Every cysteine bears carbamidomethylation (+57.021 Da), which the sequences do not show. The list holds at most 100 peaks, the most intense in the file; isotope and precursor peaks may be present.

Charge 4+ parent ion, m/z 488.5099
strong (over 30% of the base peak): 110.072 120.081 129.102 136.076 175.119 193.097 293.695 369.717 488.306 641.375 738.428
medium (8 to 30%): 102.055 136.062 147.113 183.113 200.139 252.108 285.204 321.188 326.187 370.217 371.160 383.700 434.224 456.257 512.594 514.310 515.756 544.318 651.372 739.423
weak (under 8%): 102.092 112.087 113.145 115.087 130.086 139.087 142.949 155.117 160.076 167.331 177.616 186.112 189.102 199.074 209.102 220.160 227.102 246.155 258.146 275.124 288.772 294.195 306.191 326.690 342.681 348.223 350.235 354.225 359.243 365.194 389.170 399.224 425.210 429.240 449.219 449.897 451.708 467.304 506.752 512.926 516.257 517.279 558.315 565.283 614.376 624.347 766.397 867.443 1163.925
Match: RKS[Phospho]LFINHHPPGQIAR
Confidence: very high, 99%
Chemical formula: C84H136N29O23P; Monoisotopic mass: 1950.0101 Da; Precursor error: +0.2 ppm; From protein: Cyclin-Y (CCNY, Q8ND76); Location: 81-96; Observed mass: 1950.010 Da; Order not fixed by the main ion series: R1-K2, S3-L4, F5-H9, G12-Q13
What each peak is:
110.07	imm. H
369.72	y7(2+)
738.43	y7
641.38	y6
120.08	imm. F
175.12	y1
544.32	y5
370.22	y7(2+)+i
252.11	int(NH)
321.19	y6(2+)
285.20	b2
246.16	y2
112.09	imm. R-NH3
614.38	b5-H3PO4
365.19	int(INH)
624.35	y6-NH3
189.10	b4(3+)
275.12	int(HH)
354.23	b3-H3PO4
467.30	b4-H3PO4
359.24	y3
177.62	b3-H3PO4(2+)
389.17	int(NHH)
558.32	b9-H3PO4(2+)
565.28	b4

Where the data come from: This one is from Homo sapiens. Recorded for this sample: health: multiple myeloma; strain: AMO-1; extract: phosphopeptide enrichment (Fe3+-IMAC). The protein sample was treated with trypsin for digestion. Acquired on Q Exactive Plus with HCD.